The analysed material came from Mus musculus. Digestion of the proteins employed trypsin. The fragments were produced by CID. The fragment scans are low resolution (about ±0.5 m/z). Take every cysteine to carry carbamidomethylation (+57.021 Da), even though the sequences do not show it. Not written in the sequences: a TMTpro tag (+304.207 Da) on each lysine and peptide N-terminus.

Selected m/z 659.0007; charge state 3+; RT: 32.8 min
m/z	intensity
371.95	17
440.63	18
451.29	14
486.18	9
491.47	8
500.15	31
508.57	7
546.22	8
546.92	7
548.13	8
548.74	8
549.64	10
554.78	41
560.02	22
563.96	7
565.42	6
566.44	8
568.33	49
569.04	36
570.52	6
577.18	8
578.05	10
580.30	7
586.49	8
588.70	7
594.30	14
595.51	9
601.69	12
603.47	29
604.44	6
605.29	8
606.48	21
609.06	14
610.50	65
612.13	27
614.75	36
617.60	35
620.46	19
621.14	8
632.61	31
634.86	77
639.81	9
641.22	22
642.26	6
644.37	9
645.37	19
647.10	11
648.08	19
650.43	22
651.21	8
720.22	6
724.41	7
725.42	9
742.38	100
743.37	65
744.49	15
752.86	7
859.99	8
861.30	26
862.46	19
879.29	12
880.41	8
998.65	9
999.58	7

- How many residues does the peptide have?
  It contains 14 residues.

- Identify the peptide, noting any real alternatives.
  S[Phospho]LFINHHPPGQTSR
Conf.: very strong, 99%

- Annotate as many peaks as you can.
  548.13 → y5
645.37 → y6
742.38 → y7
371.95 → y7²⁺
879.29 → y8
440.63 → y8²⁺
548.74 → b6²⁺
617.60 → b7²⁺
724.41 → y7-H2O
998.65 → b6-H3PO4
568.33 → b7-H3PO4²⁺ or b13-H3PO4³⁺
880.41 → y8 13C
999.58 → b6-H3PO4 13C

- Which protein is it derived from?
  Cyclin-Y (Ccny, Q8BGU5), residues 83 to 96.

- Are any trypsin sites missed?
  None.

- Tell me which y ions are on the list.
  y5, y6, y7 and y8.